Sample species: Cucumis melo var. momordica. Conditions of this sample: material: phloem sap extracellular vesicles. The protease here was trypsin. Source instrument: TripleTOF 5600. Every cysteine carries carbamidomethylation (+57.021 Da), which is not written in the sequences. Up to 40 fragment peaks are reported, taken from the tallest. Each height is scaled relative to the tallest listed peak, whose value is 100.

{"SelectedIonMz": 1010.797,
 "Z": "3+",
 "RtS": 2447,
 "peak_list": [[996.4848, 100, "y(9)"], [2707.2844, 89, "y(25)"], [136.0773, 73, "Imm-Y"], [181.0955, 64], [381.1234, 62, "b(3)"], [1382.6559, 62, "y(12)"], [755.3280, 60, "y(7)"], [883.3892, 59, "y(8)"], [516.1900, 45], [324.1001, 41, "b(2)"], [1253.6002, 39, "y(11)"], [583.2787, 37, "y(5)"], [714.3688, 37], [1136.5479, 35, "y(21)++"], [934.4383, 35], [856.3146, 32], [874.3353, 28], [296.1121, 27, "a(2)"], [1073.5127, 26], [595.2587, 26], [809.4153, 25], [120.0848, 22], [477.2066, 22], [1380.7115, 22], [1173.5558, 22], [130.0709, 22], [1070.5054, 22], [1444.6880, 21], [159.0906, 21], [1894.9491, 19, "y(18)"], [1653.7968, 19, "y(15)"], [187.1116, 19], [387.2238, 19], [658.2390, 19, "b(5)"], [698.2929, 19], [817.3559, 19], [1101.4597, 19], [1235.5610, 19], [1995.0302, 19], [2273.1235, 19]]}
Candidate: YCGYNTDYVGAISAIEEKLQGDYTGSR
Confidence in the match: 90%
Modifications: only the fixed ones
Cleavages seen: 12 of 26